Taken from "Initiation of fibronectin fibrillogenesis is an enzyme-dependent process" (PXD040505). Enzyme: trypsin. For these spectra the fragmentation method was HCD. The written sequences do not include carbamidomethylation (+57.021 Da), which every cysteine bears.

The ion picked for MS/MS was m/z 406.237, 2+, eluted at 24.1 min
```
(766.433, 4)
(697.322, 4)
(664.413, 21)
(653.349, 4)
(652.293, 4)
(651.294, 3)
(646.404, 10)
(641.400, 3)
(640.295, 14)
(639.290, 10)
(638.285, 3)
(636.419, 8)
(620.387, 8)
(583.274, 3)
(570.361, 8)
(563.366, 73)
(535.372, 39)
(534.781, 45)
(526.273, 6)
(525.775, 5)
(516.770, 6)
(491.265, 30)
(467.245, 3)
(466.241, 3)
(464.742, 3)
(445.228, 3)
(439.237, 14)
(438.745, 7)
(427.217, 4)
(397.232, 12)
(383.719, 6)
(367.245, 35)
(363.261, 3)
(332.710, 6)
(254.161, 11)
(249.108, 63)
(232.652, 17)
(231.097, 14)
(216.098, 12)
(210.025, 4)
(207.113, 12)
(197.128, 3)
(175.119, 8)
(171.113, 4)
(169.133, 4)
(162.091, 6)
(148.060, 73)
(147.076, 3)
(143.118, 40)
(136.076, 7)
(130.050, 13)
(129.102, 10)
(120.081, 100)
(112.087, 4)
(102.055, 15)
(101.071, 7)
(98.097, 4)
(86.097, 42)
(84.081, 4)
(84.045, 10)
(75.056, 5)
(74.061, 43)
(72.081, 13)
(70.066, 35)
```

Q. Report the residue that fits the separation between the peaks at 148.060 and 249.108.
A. The two peaks differ by 101.048; this matches threonine (T), residue mass 101.048.

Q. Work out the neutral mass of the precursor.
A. 810.459 Da, where the mass equals 2 times (m/z − 1.00728).

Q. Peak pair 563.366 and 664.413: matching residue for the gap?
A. The match is threonine (T): gap 101.047, residue mass 101.048.

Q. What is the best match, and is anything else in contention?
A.
#1 RPLPVTE | high

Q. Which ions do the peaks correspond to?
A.
70.066 imm. P
72.081 imm. V
74.061 imm. T
84.045 imm. E-H2O
86.097 imm. L/I
102.055 imm. E
112.087 imm. R-NH3
130.050 y1-H2O
148.060 y1
169.133 internal-PV-CO
197.128 internal-PV
231.097 y2-H2O
232.652 b4++
249.108 y2
254.161 b2
332.710 b6++
367.245 b3
397.232 prec-H2O++
427.217 y4-H2O
445.228 y4
535.372 a5
563.366 b5
636.419 a6
646.404 b6-H2O
664.413 b6

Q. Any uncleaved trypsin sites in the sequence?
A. There are none.